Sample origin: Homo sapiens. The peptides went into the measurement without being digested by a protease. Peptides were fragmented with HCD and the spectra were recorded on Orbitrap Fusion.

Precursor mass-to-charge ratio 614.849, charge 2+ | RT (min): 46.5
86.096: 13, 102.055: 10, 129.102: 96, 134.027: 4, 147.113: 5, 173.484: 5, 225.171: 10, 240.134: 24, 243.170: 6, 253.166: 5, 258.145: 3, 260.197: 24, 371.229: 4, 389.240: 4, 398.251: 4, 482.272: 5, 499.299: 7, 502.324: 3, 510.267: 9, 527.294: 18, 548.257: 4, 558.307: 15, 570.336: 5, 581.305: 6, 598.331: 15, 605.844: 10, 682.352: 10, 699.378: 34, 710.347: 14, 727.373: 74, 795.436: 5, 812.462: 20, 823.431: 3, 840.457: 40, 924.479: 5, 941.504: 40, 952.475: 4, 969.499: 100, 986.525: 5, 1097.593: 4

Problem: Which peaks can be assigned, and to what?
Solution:
mz,ion
260.197,y2 +KL
389.240,y3 +E
502.324,y4 +L
398.251,b3 +RLQ
527.294,b4 +E
598.331,b5 +A
727.373,b6 +E
840.457,b7 +L
969.499,b8 +E
1097.593,b9 +K
243.170,y2-NH3
371.229,y3-H2O
253.166,b2-NH3
510.267,b4-NH3
581.305,b5-NH3
710.347,b6-NH3
823.431,b7-NH3
952.475,b8-NH3
499.299,a4
570.336,a5
699.378,a6
812.462,a7
941.504,a8
605.844,parent-H2O++
240.134,int. EK-H2O
258.145,int. EK
86.096,imm. L/I
102.055,imm. E

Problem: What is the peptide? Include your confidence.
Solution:
* RLQEAELEKL: firm

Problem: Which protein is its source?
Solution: Homeobox protein MSX-2 (MSX2, P35548), residues 199 to 208 (other genes whose proteins hold it: 1).

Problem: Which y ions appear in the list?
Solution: y2, y3 and y4.